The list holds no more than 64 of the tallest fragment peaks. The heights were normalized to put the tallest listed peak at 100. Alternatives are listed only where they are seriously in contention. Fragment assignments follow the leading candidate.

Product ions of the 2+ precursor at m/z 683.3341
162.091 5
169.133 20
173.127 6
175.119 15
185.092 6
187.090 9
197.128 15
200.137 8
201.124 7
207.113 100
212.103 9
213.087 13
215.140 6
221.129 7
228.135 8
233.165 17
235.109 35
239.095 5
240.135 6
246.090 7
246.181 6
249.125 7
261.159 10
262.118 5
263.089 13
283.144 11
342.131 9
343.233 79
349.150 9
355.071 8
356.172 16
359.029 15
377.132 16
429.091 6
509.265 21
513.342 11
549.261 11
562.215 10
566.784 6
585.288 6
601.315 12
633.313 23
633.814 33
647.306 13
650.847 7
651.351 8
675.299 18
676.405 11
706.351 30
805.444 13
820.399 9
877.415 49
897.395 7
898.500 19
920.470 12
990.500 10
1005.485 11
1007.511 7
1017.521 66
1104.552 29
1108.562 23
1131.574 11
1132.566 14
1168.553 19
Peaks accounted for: 246.181 y(2) +VK; 343.233 y(3) +P; 513.342 y(5) +GI; 676.405 y(6) +Y; 805.444 y(7) +E; 920.470 y(8) +D; 1017.521 y(9) +P; 509.265 y(9)^2+; 1131.574 y(10) +N; 235.109 b(2) +SF; 349.150 b(3) +N; 207.113 a(2); 342.131 int PDE; 562.215 int PDEYG; 675.299 int PDEYGI
Candidates: {"SFNPDEYGIPVK": 0.90}
Monoisotopic mass: 1364.6612 Da; Matched intensity: 40%; Backbone bonds with an ion: 8 of 11; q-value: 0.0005; From protein: 3-oxoacyl-[acyl-carrier-protein] synthase 2 (fabF, O67612); Location: 39-50; Residues the ladder does not order: S1-F2, G8-I9, V11-K12

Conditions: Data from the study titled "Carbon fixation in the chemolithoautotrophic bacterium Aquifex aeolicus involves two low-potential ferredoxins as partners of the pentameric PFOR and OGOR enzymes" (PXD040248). The sample was taken from Aquifex aeolicus. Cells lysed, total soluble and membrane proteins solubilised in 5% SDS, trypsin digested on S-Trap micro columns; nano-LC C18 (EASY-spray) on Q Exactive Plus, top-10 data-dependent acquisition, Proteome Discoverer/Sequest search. Proteolysis was carried out with trypsin. Note that fragmentation was by HCD.